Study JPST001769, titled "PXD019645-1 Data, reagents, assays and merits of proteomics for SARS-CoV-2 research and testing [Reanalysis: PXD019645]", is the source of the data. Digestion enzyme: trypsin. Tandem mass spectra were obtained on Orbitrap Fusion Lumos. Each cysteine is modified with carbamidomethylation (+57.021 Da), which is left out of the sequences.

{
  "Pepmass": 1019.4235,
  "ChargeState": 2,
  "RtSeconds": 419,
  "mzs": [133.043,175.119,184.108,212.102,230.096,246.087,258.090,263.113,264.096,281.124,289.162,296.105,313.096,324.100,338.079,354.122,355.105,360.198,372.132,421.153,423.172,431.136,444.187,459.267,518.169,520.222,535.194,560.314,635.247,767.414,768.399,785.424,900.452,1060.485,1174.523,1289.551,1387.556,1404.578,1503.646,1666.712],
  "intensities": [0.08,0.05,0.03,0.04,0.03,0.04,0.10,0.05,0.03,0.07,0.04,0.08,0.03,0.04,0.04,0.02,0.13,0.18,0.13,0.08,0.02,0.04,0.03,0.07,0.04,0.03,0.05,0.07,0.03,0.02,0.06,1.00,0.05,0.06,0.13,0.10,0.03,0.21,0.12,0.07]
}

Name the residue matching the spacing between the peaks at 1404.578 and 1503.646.
The gap comes to 99.068. The residue that fits is valine (V), residue mass 99.068.

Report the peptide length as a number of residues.
A total of 17 residues.

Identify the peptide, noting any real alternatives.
{"NPCYVDDNCDPQTVANR": "99%"}

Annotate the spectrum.
Imm-C(cam) at 133.043 | y1 at 175.119 | a2 at 184.108 | b2 at 212.102 | internal PC-CO at 230.096 | internal PC at 258.090 | y2 at 289.162 | internal CY-CO at 296.105 | internal CY at 324.100 | b3-H2O at 354.122 | b3-NH3 at 355.105 | y3 at 360.198 | b3 at 372.132 | internal PCY at 421.153 | internal CYV at 423.172 | y4 at 459.267 | b4-NH3 at 518.169 | internal PCYV at 520.222 | b4 at 535.194 | y5 at 560.314 | internal PCYVD at 635.247 | y7-H2O at 767.414 | y7-NH3 at 768.399 | y7 at 785.424 | y8 at 900.452 | y9 at 1060.485 | y10 at 1174.523 | y11 at 1289.551 | y12-NH3 at 1387.556 | y12 at 1404.578 | y13 at 1503.646 | y14 at 1666.712

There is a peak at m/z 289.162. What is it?
The peak at m/z 289.162 is the ion y2, which here means the last 2 residues (NR), charge 1+.